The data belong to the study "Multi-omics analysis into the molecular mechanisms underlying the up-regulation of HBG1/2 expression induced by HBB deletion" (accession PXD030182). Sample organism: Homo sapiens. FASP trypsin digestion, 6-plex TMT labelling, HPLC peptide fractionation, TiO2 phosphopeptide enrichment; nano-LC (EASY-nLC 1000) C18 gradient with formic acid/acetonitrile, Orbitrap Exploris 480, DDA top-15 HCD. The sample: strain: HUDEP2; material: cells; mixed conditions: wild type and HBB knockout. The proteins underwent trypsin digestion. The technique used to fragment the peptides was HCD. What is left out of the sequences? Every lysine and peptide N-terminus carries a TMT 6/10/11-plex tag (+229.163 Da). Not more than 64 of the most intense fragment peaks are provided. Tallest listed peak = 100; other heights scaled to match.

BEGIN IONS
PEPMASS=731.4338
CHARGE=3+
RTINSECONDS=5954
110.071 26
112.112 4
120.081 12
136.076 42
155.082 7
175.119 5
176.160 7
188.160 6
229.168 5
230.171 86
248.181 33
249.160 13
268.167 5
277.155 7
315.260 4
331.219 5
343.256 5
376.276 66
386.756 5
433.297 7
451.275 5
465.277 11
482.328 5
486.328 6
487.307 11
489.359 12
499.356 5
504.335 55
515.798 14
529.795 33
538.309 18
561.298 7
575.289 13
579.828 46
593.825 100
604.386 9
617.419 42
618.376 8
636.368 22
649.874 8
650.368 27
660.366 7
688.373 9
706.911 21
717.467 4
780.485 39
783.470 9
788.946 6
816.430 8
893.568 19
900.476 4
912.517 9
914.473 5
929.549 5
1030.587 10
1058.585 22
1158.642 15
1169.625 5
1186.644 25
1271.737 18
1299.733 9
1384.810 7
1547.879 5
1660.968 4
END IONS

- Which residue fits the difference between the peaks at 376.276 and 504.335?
  The distance between the peaks is 128.059, which fits the residue mass of glutamine (Q), 128.059.

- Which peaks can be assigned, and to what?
  120.08 imm(F); 136.08 imm(Y); 155.08 internal-PG; 230.17 tag ion; 249.16 internal-LY-28; 277.16 internal-LY; 315.26 a1; 343.26 b1; 376.28 y1; 465.28 b6^2; 482.33 b2-17; 486.33 y2-18; 487.31 y2-17; 499.36 b2; 504.34 y2; 529.80 b7^2; 593.83 b8^2; 617.42 y3; 650.37 b9^2; 706.91 b10^2; 780.49 y4; 783.47 b5-17; 893.57 y5; 912.52 b6-17; 929.55 b6; 1030.59 a7; 1058.59 b7; 1158.64 a8; 1169.63 b8-17; 1186.64 b8; 1271.74 a9; 1299.73 b9

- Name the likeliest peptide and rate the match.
  IRPGFEEQILYLQK, 99%

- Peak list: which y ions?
  y1, y2, y3, y4 and y5.

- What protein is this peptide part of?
  GRIP and coiled-coil domain-containing protein 2 (GCC2, Q8IWJ2), residues 190 to 203.

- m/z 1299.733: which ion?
  m/z 1299.733 = b9; the first 9 residues (IRPGFEEQI), charge 1+.